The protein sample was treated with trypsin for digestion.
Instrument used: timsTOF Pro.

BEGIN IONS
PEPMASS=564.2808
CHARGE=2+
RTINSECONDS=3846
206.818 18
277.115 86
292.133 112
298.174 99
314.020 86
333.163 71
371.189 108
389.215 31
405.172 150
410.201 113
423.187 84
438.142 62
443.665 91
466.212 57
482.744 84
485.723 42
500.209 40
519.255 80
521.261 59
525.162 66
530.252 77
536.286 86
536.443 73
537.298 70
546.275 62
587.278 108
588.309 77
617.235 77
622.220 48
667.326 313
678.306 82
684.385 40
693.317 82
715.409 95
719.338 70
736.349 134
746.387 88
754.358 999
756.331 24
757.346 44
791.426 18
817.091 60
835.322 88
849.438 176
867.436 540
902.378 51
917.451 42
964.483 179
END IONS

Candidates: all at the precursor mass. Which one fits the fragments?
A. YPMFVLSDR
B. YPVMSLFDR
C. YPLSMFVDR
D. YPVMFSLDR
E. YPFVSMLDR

Option C: YPLSMFVDR. Count the b and y ions that match: 3 for A, 3 for B, 7 for C, 3 for D and 3 for E.

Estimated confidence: 99%
Assignments:
298.174	internal-PLS
389.215	y3+
482.744	y8++
519.255	y4-NH3+
536.286	y4+
667.326	y5+
736.349	y6-H2O+
754.358	y6+
849.438	y7-H2O+
867.436	y7+
964.483	y8+